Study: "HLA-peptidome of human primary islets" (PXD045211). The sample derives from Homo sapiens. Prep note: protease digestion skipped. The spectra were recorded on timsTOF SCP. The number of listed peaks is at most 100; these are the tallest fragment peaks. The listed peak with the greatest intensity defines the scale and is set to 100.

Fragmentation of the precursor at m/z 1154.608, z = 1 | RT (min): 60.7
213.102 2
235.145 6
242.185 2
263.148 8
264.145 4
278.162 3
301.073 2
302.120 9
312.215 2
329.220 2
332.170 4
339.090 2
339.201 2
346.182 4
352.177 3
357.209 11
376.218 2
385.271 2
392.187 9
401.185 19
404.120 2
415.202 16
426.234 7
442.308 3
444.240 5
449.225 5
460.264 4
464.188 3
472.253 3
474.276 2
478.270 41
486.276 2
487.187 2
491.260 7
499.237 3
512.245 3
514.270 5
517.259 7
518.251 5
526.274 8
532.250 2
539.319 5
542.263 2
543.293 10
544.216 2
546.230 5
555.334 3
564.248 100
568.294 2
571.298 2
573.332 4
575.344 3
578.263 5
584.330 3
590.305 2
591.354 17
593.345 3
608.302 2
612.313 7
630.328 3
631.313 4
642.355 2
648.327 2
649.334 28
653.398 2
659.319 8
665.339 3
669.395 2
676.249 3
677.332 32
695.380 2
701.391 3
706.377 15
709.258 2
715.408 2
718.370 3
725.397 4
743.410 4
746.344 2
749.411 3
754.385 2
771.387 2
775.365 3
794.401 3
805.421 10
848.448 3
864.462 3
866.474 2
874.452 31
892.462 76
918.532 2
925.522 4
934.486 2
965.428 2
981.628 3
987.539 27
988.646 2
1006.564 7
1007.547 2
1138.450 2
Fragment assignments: 235.145 [a(2)], 242.185 [int(IK)], 302.120 [int(WD)], 329.220 [int(IKS)], 332.170 [y(3)-H2O], 357.209 [int(DIK)], 401.185 [int(VWD)], 415.202 [int(WDI)], 442.308 [int(IKSI)], 444.240 [int(DIKS)], 449.225 [b(3)], 460.264 [y(4)-H2O], 478.270 [y(4)], 514.270 [int(VWDI)], 543.293 [int(WDIK)], 546.230 [b(4)-H2O], 564.248 [b(4)], 591.354 [y(5)], 649.334 [a(5)], 659.319 [b(5)-H2O], 677.332 [b(5)], 706.377 [y(6)], 805.421 [b(6)], 864.462 [a(7)], 874.452 [b(7)-H2O], 892.462 [b(7)], 987.539 [b(8)-H2O]
Peptide call: YVWDIKSIM
Match probability: 0.99
PTMs: none | Monoisotopic mass: 1153.5842 Da | Taxon: Homo sapiens | Observed mass: 1153.601 Da | Residues the ladder does not order: Y1-W3, I8-M9